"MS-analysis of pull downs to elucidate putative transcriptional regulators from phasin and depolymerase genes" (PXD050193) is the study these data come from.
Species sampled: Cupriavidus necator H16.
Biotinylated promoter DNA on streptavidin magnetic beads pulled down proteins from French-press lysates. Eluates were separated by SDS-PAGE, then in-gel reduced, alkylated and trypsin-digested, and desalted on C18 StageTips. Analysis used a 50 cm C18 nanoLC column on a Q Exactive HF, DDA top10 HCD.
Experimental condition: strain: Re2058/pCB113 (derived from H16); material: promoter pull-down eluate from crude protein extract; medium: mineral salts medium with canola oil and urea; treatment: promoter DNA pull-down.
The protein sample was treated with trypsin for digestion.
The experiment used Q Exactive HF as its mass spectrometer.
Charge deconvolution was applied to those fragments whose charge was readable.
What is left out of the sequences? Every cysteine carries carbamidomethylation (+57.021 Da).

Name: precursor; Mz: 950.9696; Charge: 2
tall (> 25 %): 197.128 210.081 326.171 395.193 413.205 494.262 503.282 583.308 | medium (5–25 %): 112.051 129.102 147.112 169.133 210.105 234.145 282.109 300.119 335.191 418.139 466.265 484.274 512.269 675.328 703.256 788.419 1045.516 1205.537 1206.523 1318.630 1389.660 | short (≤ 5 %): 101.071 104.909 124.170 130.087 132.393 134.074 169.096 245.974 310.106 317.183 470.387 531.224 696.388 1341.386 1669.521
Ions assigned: 147.112 -> y1, 234.145 -> y2, 335.191 -> y3, 503.282 -> y5, 675.328 -> y7, 788.419 -> y8, 1045.516 -> y10, 1205.537 -> y11, 1318.630 -> y12, 1389.660 -> y13, 197.128 -> b2, 326.171 -> b3, 413.205 -> b4, 512.269 -> b5, 583.308 -> b6, 696.388 -> b7, 129.102 -> y1-H2O, 130.087 -> y1-NH3, 317.183 -> y3-H2O, 395.193 -> b4-H2O, 494.262 -> b5-H2O, 169.133 -> a2, 484.274 -> a5, 169.096 -> int(PA), 418.139 -> int(CEQ), 531.224 -> int(ICEQ), 101.071 -> immonium Q
Putative peptide: [Delta:H(2)C(2)]-LGESVAICEQIGDPATSK
Posterior probability: 0.90
Matched intensity: 84%
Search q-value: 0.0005
Organism: Cupriavidus necator
Neutral mass: 1899.925 Da
Order not shown by the fragments: L1-G2, E9-Q10, G12-D13, P14-A15